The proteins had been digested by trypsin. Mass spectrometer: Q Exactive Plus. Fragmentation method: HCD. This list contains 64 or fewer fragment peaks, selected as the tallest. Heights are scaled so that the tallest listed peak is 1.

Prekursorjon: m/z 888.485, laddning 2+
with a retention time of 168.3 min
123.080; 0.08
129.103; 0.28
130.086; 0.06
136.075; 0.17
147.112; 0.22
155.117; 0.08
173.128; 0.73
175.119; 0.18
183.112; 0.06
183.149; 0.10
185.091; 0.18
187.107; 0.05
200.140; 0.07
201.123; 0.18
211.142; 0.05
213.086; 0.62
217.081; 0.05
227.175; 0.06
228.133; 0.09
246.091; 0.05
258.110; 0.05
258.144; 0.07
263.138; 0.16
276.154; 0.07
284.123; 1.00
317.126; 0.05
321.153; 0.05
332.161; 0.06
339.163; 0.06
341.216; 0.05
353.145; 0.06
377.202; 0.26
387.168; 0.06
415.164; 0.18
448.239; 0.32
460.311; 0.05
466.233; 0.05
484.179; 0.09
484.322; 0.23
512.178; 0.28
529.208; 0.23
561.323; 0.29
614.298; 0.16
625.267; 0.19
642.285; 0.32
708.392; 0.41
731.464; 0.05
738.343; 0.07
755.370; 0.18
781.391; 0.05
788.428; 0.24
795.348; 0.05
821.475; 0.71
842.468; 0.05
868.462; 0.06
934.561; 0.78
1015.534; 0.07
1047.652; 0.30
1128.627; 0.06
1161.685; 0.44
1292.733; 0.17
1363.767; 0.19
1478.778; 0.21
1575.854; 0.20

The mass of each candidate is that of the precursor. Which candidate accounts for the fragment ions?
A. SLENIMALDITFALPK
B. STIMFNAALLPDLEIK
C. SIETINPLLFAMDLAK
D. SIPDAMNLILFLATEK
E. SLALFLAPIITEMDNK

D. Matched b and y ions by option: 4 for A, 1 for B, 6 for C, 16 for D and 4 for E.

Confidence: very strong, 99%
Assigned peaks:
- 129.103: y1-H2O
- 130.086: y1-NH3
- 147.112: y1
- 173.128: a2
- 183.112: b2-H2O
- 183.149: internal IP-CO
- 185.091: internal PD-CO
- 200.140: internal NL-CO
- 201.123: b2
- 211.142: internal IP
- 213.086: internal PD
- 227.175: internal LI
- 228.133: internal NL
- 246.091: internal MN
- 258.144: y2-H2O
- 276.154: y2
- 284.123: internal PDA
- 317.126: internal AMN
- 341.216: internal NLI
- 377.202: y3
- 415.164: internal PDAM
- 448.239: y4
- 466.233: b5-H2O
- 529.208: internal PDAMN
- 561.323: y5
- 708.392: y6
- 788.428: y14^2+
- 821.475: y7
- 934.561: y8
- 1047.652: y9
- 1161.685: y10
- 1292.733: y11
- 1363.767: y12
- 1478.778: y13
- 1575.854: y14